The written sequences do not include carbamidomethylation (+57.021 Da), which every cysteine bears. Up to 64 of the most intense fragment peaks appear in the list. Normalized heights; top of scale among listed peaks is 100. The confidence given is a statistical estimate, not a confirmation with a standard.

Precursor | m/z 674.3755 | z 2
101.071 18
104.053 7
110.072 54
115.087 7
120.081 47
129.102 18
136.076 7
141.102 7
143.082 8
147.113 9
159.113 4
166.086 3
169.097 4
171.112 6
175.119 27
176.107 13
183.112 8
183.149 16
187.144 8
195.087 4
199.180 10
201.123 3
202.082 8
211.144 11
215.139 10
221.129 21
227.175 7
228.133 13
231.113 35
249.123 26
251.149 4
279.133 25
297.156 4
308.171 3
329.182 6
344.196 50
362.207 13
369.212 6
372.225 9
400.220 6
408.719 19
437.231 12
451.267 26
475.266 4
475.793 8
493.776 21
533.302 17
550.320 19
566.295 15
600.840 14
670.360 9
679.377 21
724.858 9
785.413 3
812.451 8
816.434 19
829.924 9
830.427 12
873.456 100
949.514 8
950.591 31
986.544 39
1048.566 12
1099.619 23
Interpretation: FTLLGHLDYIR 99%
Molecular formula: C64H98N16O16
Share of listed intensity explained: 66%
Precursor neutral mass: 1346.736 Da
Peak assignments:
101.071 18 ?
104.053 7 ?
110.072 54 immonium H
115.087 7 ?
120.081 47 immonium F
129.102 18 ?
136.076 7 immonium Y
141.102 7 ?
143.082 8 ?
147.113 9 ?
159.113 4 ?
166.086 3 ?
169.097 4 ?
171.112 6 internal LG
175.119 27 y1+
176.107 13 ?
183.112 8 ?
183.149 16 ?
187.144 8 internal TL-CO
195.087 4 internal GH
199.180 10 internal LL-CO
201.123 3 ?
202.082 8 ?
211.144 11 ?
215.139 10 internal TL
221.129 21 a2+
227.175 7 internal LL
228.133 13 ?
231.113 35 b2-H2O+
249.123 26 b2+
251.149 4 internal HL
279.133 25 ?
297.156 4 ?
308.171 3 internal LGH
329.182 6 ?
344.196 50 b3-H2O+
362.207 13 b3+
369.212 6 ?
372.225 9 ?
400.220 6 ?
408.719 19 y6++
437.231 12 y7++
451.267 26 y3+
475.266 4 ?
475.793 8 ?
493.776 21 y8++
533.302 17 ?
550.320 19 y9++
566.295 15 y4+
600.840 14 y10++
670.360 9 ?
679.377 21 y5+
724.858 9 ?
785.413 3 ?
812.451 8 ?
816.434 19 y6+
829.924 9 ?
830.427 12 ?
873.456 100 y7+
949.514 8 ?
950.591 31 ?
986.544 39 y8+
1048.566 12 ?
1099.619 23 y9+

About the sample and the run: Taxon: Homo sapiens. Which fragmentation method? HCD.